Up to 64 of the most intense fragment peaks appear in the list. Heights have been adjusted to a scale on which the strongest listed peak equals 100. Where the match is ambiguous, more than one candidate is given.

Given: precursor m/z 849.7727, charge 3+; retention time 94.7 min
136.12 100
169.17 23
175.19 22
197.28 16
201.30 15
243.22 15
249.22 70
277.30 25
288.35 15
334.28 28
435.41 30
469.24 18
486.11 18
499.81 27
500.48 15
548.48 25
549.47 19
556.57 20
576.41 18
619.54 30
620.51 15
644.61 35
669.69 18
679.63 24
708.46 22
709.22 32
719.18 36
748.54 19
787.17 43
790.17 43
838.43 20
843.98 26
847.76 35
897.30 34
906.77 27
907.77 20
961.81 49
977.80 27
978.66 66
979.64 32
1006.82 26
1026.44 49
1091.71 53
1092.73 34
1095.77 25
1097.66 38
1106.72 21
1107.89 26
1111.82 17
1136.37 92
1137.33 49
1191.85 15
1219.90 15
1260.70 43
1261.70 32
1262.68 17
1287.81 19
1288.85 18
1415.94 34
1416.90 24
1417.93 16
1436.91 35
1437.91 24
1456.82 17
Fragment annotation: y8 (977.80); y9 +E (1106.72); y10 +L (1219.90); y12 +PV (1415.94); y12(2+) (708.46); y13(2+) +Y (790.17); y14(2+) +D (847.76); y15(2+) +V (897.30); y16(2+) +E (961.81); y17(2+) +E (1026.44); y18(2+) +Y (1107.89); y19(2+) +G (1136.37); b2 +LY (277.30); b3 +G (334.28); y14-H2O(2+) (838.43); a2 (249.22); a4 (469.24); precursor-H2O(3+) (843.98); imm Y (136.12); y12 iso1 (1416.90)
Possible sequences:
#1 LYGYEEVDYPVLETEALFIRK [very strong]
Formula: C120H179N25O36; Theoretical neutral mass: 2546.2945 Da; Error: +0.7 ppm; Bond coverage: 11 of 20; Residues whose order the peaks leave open: L1-Y2, P10-V11, T14-K21

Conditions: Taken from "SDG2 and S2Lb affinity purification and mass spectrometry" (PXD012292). Source species: Arabidopsis thaliana. Sample details: material: seedlings; time: 10 days old. Protein cleavage by trypsin. The instrument was Orbitrap Fusion. Expect fragment mass errors of up to 0.5 m/z.